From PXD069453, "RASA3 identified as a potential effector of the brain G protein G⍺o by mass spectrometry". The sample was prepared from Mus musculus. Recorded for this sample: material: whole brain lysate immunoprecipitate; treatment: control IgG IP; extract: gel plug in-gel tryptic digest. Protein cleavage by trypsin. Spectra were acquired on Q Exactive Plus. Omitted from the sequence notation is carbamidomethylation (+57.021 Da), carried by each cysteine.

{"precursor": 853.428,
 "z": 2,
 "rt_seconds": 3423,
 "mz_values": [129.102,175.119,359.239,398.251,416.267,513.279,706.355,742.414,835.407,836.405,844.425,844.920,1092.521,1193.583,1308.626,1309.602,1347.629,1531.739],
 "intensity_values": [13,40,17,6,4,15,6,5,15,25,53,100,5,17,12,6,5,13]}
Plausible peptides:
  QLRDTKEEMSELAR (confident)
Mods: none
Monoisotopic mass: 1704.8465 Da
Share of listed intensity explained: 87%
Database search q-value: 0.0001
Protein match: Unconventional myosin-XVIIIa (Myo18a, Q9JMH9)
Location: 1875-1888
Measured neutral mass: 1704.841 Da
Ion assignments: {"175.119": "y1", "359.239": "y3", "398.251": "b3", "513.279": "b4", "706.355": "y6", "742.414": "b6", "835.407": "y7", "844.425": "precursor-18^2", "844.920": "precursor-17^2", "1092.521": "y9", "1193.583": "y10", "1308.626": "y11", "1347.629": "b11", "1531.739": "b13"}